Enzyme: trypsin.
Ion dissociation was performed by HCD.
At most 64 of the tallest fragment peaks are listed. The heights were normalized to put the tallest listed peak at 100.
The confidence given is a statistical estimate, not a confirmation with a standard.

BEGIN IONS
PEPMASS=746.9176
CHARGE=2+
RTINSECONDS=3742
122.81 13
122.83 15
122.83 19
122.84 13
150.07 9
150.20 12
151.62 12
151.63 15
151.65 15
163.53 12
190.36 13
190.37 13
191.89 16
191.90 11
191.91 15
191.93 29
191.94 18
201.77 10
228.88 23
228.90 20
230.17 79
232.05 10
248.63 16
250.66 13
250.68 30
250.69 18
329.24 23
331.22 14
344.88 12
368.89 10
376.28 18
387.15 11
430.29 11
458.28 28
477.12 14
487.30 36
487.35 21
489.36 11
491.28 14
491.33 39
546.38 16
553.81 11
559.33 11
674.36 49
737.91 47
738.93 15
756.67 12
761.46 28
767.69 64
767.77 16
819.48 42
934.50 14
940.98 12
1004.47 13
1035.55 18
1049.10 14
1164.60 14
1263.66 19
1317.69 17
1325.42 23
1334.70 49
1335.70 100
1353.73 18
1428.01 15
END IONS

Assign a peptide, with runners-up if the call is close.
[+229.1629]-VETN[+0.9840]GSEGIK[+229.1629], confident

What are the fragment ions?
230.17 → cleaved tag
329.24 → b1+
376.28 → y1+
430.29 → a2+
458.28 → b2+
489.36 → y2+
546.38 → y3+
559.33 → b3+
674.36 → b4+
737.91 → precursor-H2O++
819.48 → y6+
934.50 → y7+
1004.47 → b8+
1035.55 → y8+
1164.60 → y9+

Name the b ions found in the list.
b1, b2, b3, b4 and b8.